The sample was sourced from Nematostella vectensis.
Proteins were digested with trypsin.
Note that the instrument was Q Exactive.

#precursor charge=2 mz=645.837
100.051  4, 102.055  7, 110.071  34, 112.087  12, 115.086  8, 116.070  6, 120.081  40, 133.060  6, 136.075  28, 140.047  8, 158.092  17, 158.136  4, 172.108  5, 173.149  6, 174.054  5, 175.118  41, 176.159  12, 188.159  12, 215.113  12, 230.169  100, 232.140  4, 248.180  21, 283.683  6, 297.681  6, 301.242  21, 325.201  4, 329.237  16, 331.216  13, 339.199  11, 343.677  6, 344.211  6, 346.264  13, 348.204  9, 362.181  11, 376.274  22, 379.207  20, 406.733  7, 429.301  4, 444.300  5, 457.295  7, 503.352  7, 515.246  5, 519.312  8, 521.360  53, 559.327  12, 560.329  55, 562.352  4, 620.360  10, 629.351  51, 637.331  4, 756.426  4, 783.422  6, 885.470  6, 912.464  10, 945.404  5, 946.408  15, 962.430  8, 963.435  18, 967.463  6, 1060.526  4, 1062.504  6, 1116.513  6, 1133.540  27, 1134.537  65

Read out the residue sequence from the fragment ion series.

The 2+ precursor ion, m/z 645.837, has neutral mass 1289.659 Da.

y series, C-terminal end first, starting from the mass of water plus a proton (19.018):
y1 175.118: +156.100 = R
y2 232.140: +57.022 = G
y3 379.207: +147.067 = F
y? 962.430: +583.223 = unidentified residues
From the end of the y ladder to the whole peptide (MH+): 328.24 = V with the terminal +229.16

Take a proton (1.007) as the start and read the b series from the N-terminus:
b1 329.237: +328.230 = V with the terminal +229.16
b2 519.312: +190.075 = W(+3.99)
b3 620.360: +101.048 = T
b4 783.422: +163.062 = Y
b5 912.464: +129.042 = E
Whole peptide (MH+, less water) minus the last b ion: 360.19 = unidentified residues

Spectrum assigned to (+229.16)-VW(+3.99)TYEFGR (calc. 1289.661 Da).

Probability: 90%
Peak annotations: 102.06 imm. E, 112.09 imm. R-NH3, 120.08 imm. F, 136.08 imm. Y, 158.09 y1-NH3, 175.12 y1, 215.11 y2-NH3, 230.17 whole tag, 232.14 y2, 301.24 a1, 329.24 b1, 362.18 y3-NH3, 379.21 y3, 519.31 b2, 620.36 b3, 783.42 b4, 912.46 b5, 945.40 y7-NH3, 962.43 y7